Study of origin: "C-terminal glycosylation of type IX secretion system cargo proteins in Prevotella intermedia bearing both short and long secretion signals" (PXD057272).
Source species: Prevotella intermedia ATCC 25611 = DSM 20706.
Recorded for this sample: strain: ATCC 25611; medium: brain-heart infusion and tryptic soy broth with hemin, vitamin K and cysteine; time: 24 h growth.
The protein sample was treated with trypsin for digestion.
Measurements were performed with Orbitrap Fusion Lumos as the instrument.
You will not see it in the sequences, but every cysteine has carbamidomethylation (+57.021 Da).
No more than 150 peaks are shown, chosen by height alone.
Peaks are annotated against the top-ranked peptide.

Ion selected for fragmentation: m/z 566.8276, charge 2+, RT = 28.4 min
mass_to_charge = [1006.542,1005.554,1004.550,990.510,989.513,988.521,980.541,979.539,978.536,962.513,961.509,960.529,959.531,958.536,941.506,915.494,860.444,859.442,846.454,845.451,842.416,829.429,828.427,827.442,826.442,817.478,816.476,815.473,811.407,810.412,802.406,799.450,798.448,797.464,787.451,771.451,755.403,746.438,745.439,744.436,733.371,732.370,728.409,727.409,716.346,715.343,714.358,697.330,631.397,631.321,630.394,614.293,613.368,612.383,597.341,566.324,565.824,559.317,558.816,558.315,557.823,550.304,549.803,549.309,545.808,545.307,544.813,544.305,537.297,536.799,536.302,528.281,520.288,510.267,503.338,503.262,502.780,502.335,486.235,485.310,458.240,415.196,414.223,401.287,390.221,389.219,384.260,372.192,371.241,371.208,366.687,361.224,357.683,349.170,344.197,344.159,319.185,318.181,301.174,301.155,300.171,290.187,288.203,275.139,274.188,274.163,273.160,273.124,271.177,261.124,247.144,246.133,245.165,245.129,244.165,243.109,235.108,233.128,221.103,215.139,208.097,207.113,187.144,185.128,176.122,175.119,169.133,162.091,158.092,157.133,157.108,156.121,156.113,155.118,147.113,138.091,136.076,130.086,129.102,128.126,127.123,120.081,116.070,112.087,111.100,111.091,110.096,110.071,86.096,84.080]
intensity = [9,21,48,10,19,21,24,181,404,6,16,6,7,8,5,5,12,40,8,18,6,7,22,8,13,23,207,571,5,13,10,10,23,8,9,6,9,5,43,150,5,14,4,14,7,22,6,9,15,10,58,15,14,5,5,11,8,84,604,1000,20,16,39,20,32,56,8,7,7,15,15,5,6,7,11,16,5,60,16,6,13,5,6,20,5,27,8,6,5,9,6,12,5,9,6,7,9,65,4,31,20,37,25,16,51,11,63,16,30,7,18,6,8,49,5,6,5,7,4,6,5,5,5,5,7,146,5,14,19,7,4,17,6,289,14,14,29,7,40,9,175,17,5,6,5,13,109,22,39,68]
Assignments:
175.119 y1
288.203 y2
401.287 y3
502.335 y4
630.394 y5
744.436 y6
815.473 y7
978.536 y8
155.118 b1
318.181 b2
389.219 b3
503.262 b4
631.321 b5
732.370 b6
366.687 b6^2
845.451 b7
958.536 b8
157.108 y1-H2O
158.092 y1-NH3
271.177 y2-NH3
384.260 y3-NH3
485.310 y4-NH3
612.383 y5-H2O
613.368 y5-NH3
727.409 y6-NH3
797.464 y7-H2O
798.448 y7-NH3
961.509 y8-NH3
300.171 b2-H2O
301.155 b2-NH3
371.208 b3-H2O
372.192 b3-NH3
486.235 b4-NH3
614.293 b5-NH3
714.358 b6-H2O
715.343 b6-NH3
357.683 b6-H2O^2
828.427 b7-NH3
414.223 b7-H2O^2
941.506 b8-NH3
127.123 a1
290.187 a2
361.224 a3
557.823 precursor-H2O^2
558.315 precursor-NH3^2
187.144 int(TL-CO)
207.113 int(YA-CO)
215.139 int(TL)
235.108 int(YA)
243.109 int(NQ)
344.159 int(NQT)
415.196 int(ANQT)
84.080 Imm-K-NH3
86.096 Imm-L/I
112.087 Imm-R-NH3
136.076 Imm-Y
128.126 a1 isotope
156.121 b1 isotope
176.122 y1 isotope
301.174 b2-H2O isotope
319.185 b2 isotope
390.221 b3 isotope
503.338 y4 isotope
558.816 precursor-NH3^2 isotope
559.317 precursor-NH3^2 2nd isotope
631.397 y5 isotope
716.346 b6-NH3 isotope
728.409 y6-NH3 isotope
733.371 b6 isotope
745.439 y6 isotope
746.438 y6 2nd isotope
799.450 y7-NH3 isotope
816.476 y7 isotope
817.478 y7 2nd isotope
829.429 b7-NH3 isotope
846.454 b7 isotope
959.531 b8 isotope
960.529 b8 2nd isotope
962.513 y8-NH3 isotope
979.539 y8 isotope
980.541 y8 2nd isotope
Assignment: (+26.02)-KYANQTLLR (prob. 90%)
Modified residues: an acetaldehyde adduct on the N-terminus
Precursor mass error: +0.5 ppm
Backbone bonds with an ion: 8 of 8
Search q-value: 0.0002
Protein's organism: Prevotella intermedia
Measured neutral mass: 1131.641 Da